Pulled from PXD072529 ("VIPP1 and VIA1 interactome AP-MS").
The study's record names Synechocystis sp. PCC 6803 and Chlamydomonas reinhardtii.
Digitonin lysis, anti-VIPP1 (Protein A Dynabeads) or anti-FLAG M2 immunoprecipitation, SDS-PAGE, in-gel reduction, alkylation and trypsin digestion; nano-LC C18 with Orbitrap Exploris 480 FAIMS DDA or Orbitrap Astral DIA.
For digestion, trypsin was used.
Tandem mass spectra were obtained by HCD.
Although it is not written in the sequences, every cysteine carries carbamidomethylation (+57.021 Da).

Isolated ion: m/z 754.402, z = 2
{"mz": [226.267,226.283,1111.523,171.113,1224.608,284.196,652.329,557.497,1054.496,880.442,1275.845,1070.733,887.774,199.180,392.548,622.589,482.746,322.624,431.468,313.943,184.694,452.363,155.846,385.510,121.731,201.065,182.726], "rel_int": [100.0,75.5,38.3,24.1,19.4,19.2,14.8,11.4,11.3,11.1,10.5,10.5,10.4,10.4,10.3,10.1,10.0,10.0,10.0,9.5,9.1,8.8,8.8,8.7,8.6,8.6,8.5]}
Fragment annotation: 1111.523 (y11), 171.113 (b2), 1224.608 (y12), 284.196 (b3), 652.329 (y6), 1054.496 (y10), 880.442 (y8)
Potential peptides:
* VAILGSSVEAESFAK [highly likely]
Formula: C67H110N16O23
Intensity explained: 28%
Cleavages seen: 6 of 14